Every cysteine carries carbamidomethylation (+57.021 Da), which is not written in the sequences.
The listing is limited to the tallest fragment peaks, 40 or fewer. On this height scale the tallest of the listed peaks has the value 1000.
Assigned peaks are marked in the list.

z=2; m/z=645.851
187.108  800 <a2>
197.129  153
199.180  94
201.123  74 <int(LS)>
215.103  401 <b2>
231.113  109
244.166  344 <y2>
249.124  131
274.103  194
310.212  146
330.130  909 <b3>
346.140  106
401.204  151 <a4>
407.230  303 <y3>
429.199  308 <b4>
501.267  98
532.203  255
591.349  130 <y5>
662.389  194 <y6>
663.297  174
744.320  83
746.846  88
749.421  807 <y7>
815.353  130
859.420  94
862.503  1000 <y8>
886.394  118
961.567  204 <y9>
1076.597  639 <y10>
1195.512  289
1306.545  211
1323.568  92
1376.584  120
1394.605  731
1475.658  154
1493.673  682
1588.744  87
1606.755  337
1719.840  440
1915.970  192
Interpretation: DVDVLSAALYPK [confident, 99%]
Modified residues: none
Chemical formula: C59H95N13O19
Explained intensity: 54%
Backbone bonds with an ion: 8 of 11
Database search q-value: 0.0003
Measured neutral mass: 1289.687 Da
Residues whose order the peaks leave open: D1-V2, A8-L9, P11-K12

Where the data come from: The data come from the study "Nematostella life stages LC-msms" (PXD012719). The sample material stems from Nematostella vectensis. Enzyme: trypsin. Analysis was carried out on Q Exactive. Processing: isotope clusters collapsed and converted to charge 1; other peaks left as measured.